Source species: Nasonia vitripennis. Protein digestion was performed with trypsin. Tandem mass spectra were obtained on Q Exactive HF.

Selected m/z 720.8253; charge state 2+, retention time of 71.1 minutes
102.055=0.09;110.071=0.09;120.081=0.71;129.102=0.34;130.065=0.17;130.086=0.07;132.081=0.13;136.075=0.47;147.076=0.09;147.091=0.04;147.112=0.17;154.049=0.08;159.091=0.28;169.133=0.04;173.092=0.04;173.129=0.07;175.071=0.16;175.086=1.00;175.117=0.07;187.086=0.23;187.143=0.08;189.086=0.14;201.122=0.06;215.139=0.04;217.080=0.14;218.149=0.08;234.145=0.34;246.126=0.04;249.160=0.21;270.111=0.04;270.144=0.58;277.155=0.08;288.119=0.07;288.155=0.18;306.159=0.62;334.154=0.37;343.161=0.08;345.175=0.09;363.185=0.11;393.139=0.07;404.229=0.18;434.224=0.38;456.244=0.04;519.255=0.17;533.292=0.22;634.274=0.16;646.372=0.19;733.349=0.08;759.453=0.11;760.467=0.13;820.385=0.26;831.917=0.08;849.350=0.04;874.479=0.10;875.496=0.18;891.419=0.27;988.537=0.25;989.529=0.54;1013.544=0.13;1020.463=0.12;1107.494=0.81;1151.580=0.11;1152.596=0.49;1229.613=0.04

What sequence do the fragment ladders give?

Since the precursor at m/z 720.8253 has charge 2+, its neutral mass is 1439.636 Da.

y series, read from the C-terminus, starting from water plus a proton (19.018):
y1 147.112: +128.094 = K
y2 218.149: +71.037 = A
y3 404.229: +186.080 = W
y4 519.255: +115.026 = D
y6 733.349: +214.094 = possibly D + V
y7 820.385: +87.036 = S
y8 891.419: +71.034 = A
y9 1020.463: +129.044 = E
y10 1107.494: +87.031 = S
How far from the last y ion to MH+? 333.15 = possibly F + W

Sequence with mass gaps: [gap 333.15]SEAS[gap 214.094]DWAK.

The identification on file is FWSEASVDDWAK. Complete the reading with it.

333.15 = FW (calculated 333.148)
214.094 = VD (calculated 214.095)
The whole peptide comes to 1439.636 Da, against 1439.636 measured.

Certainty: 99%
Fragment assignments:
- y10+, 1107.494
- imm. F, 120.081
- a2+, 306.159
- b2+, 334.154
- y1-H2O+, 129.102
- imm. W, 159.091
- y8+, 891.419
- y7+, 820.385
- y3+, 404.229
- y4+, 519.255
- y1+, 147.112
- y9+, 1020.463
- imm. E, 102.055
- y6+, 733.349
- y2+, 218.149
- y1-NH3+, 130.086
- internal-SEA, 288.119
- y2-NH3+, 201.122
Likely interfering peptide: SSLYNDLLVAESK (2+, m/z 719.87): b2+ 175.071, y2+ 234.145, b3+ 288.155, y3+ 363.185, y4+ 434.224, y5+ 533.292, y6+ 646.372